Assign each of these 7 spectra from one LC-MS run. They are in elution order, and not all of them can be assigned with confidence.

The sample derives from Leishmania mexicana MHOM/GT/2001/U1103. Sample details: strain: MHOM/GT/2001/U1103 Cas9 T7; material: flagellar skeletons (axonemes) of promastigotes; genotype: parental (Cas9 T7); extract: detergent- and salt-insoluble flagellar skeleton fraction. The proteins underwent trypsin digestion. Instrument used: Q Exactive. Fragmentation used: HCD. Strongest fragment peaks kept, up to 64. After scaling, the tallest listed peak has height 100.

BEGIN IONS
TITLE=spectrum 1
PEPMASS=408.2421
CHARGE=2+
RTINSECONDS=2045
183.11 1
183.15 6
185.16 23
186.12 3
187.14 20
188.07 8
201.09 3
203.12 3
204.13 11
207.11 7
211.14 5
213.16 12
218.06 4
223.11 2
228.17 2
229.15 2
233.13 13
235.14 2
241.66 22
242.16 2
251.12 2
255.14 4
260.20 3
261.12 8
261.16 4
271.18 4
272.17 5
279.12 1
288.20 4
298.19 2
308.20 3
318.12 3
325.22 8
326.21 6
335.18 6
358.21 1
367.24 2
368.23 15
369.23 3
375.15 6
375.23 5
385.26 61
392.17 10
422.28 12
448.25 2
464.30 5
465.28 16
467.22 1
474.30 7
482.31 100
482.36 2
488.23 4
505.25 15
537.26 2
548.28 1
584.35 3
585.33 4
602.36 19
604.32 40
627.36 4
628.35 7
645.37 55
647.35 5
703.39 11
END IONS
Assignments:
m/z 183.15: internal PL-28
m/z 211.14: internal PL
m/z 233.13: internal YP-28
m/z 241.66: y4^2
m/z 261.12: internal YP
m/z 271.18: y2-17
m/z 288.20: y2
m/z 308.20: internal PPL
m/z 367.24: y3-18
m/z 368.23: y3-17
m/z 385.26: y3
m/z 464.30: y4-18
m/z 465.28: y4-17
m/z 482.31: y4
m/z 628.35: y5-17
m/z 645.37: y5
Possible sequences:
1) AVYPPLR | 85%
Precursor mass error: -0.6 ppm
Bonds covered: 4 of 6
Source protein: Mkiaa0324 protein-like protein (LMXM_36_5820, E9AU16)
Residues: 22-28
Neutral mass: 814.470 Da

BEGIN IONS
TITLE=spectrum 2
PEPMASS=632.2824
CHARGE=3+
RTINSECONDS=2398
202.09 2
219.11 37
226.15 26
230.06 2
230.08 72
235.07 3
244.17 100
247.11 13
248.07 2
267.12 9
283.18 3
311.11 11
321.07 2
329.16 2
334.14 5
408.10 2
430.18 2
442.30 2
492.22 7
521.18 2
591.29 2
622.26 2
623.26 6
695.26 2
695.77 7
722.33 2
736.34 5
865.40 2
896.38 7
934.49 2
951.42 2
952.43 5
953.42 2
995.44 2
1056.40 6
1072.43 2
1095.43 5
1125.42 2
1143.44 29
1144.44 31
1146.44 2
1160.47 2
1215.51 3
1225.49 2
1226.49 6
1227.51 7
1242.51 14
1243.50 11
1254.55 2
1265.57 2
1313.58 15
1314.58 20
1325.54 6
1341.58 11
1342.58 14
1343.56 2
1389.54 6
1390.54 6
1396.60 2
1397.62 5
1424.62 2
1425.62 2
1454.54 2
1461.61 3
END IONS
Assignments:
m/z 226.15: y2-18
m/z 244.17: y2
m/z 247.11: b2-64
m/z 311.11: b2
m/z 334.14: b3-64
m/z 442.30: y4
m/z 1389.54: b11-64
m/z 1390.54: b11-64 iso1
Possible sequences:
1) YM(ox)SC(cam)C(cam)LMYRGDVVPK | 50%
2) YMSC(cam)C(cam)LM(ox)YRGDVVPK | 5%
Neutral mass: 1893.825 Da

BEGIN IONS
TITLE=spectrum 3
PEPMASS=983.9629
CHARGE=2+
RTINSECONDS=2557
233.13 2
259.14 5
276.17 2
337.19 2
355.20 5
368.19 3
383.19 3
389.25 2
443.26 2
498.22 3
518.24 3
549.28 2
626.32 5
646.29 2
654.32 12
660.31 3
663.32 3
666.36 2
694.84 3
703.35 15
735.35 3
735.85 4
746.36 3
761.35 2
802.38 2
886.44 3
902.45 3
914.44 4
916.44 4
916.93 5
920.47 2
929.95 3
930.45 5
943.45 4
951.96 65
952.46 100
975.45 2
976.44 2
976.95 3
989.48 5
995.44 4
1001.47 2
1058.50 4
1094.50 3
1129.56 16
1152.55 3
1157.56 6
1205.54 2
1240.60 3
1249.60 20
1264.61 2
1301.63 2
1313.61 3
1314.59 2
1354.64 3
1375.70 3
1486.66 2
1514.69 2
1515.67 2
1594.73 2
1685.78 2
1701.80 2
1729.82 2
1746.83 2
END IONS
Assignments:
m/z 259.14: y2-17
m/z 276.17: y2
m/z 355.20: a4
m/z 383.19: b4
m/z 389.25: y3
m/z 498.22: b5
m/z 518.24: y9-18^2
m/z 549.28: y4
m/z 626.32: a6
m/z 646.29: y5-17
m/z 654.32: b6
m/z 663.32: y5
m/z 703.35: y12-64^2
m/z 735.35: y12^2
m/z 735.85: y12^2 iso1
m/z 746.36: y6-64
m/z 886.44: a8
m/z 902.45: y8-64
m/z 914.44: b8
m/z 951.96: parent-64^2
m/z 952.46: parent-64^2 iso1
m/z 975.45: parent-17^2
m/z 989.48: y9-64
m/z 1001.47: b9
m/z 1058.50: b10
m/z 1129.56: a11
m/z 1152.55: y10-64
m/z 1157.56: b11
m/z 1240.60: b12-64
m/z 1249.60: y11-64
m/z 1313.61: y11
m/z 1354.64: b13-64
Possible sequences:
1) (pyro)-QGTLDRPYSGVM(ox)NC(cam)LTR | 90%
Precursor mass error: +3.8 ppm
Bonds covered: 11 of 16
Neutral mass: 1965.911 Da

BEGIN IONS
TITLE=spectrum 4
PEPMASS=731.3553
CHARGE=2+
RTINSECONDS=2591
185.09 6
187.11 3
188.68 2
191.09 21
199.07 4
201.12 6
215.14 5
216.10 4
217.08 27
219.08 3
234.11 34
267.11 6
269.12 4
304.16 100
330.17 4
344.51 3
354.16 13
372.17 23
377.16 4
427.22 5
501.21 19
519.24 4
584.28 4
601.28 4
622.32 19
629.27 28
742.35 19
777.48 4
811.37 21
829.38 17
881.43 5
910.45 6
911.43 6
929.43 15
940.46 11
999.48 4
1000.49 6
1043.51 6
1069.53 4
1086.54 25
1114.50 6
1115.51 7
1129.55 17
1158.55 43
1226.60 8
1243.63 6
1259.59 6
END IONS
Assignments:
m/z 185.09: internal PS
m/z 191.09: a2
m/z 201.12: internal SL
m/z 219.08: b2
m/z 304.16: y2
m/z 330.17: internal SLE
m/z 427.22: internal PSLE
m/z 622.32: y10^2
m/z 929.43: y7-17
m/z 1043.51: b9
m/z 1129.55: y9-17
m/z 1158.55: b10
m/z 1226.60: y10-17
m/z 1243.63: y10
Possible sequences:
1) SMPSLEELRDER | 90%
Precursor mass error: +2.1 ppm
Bonds covered: 3 of 11
Source protein: Uncharacterized protein (LMXM_32_2440, E9B483)
Residues: 110-121
Neutral mass: 1460.696 Da

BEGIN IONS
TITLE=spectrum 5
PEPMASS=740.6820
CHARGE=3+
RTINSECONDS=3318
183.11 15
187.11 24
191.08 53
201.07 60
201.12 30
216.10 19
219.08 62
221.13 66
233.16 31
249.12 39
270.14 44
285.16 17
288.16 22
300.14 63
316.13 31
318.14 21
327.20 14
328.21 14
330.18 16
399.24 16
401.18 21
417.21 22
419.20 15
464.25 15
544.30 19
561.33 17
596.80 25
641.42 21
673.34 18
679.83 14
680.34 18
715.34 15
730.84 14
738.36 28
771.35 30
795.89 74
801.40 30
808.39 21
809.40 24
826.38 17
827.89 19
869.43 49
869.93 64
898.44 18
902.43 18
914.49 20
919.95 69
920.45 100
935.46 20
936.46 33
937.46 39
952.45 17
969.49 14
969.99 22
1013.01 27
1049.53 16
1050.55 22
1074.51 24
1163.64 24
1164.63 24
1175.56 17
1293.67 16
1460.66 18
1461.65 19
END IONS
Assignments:
m/z 191.08: a2
m/z 201.07: b2-18
m/z 219.08: b2
m/z 300.14: b3-18
m/z 401.18: b4-18
m/z 419.20: b4
m/z 771.35: y12^2
m/z 795.89: y13-64^2
m/z 827.89: y13^2
Possible sequences:
1) MSVTFIGNNTC(cam)IQEM(ox)FRR | 90%
Precursor mass error: -2.0 ppm
Bonds covered: 4 of 17
Neutral mass: 2219.024 Da

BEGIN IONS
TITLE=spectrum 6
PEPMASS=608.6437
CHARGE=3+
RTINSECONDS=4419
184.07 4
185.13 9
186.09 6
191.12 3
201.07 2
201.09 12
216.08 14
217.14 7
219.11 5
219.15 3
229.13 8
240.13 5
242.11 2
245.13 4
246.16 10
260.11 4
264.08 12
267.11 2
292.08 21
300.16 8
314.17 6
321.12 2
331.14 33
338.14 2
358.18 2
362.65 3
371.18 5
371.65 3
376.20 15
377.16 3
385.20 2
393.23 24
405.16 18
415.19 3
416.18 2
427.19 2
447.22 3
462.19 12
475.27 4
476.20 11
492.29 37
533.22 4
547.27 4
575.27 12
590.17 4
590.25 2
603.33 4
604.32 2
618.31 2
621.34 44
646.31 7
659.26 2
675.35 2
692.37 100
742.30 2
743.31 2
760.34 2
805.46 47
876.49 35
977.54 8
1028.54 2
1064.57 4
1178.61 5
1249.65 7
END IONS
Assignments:
m/z 185.13: internal IA
m/z 186.09: internal AN
m/z 191.12: internal FA-28
m/z 201.09: internal AE
m/z 217.14: internal MI-28
m/z 219.11: internal FA
m/z 229.13: y2-17
m/z 245.13: internal MI
m/z 246.16: y2
m/z 260.11: internal VC(cam)
m/z 264.08: internal C(cam)M-28
m/z 292.08: internal C(cam)M
m/z 300.16: internal AEV
m/z 314.17: internal IAE
m/z 331.14: b3
m/z 376.20: y3-17
m/z 393.23: y3
m/z 405.16: internal C(cam)MI
m/z 447.22: internal AEVF
m/z 462.19: b4
m/z 475.27: y4-17
m/z 476.20: internal C(cam)MIA
m/z 492.29: y4
m/z 547.27: a5
m/z 575.27: b5
m/z 603.33: y5-18
m/z 618.31: a6
m/z 621.34: y5
m/z 646.31: b6
m/z 675.35: y6-17
m/z 692.37: y6
m/z 760.34: b7
m/z 805.46: y7
m/z 876.49: y8
m/z 977.54: y9
m/z 1064.57: y10
m/z 1178.61: y11
m/z 1249.65: y12
Possible sequences:
1) AVC(cam)MIANSTAIAEVFAR | 99%
Precursor mass error: +1.3 ppm
Bonds covered: 13 of 16
Neutral mass: 1822.909 Da

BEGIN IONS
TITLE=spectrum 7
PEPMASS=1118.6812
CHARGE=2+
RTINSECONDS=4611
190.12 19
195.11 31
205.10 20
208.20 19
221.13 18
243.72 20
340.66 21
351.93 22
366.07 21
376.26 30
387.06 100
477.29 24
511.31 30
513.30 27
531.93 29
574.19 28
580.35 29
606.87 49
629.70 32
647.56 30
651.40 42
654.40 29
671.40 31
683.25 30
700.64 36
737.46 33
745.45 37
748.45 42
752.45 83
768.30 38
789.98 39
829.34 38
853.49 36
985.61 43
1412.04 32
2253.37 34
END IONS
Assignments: none
Possible sequences: unidentified
Neutral mass: 2235.348 Da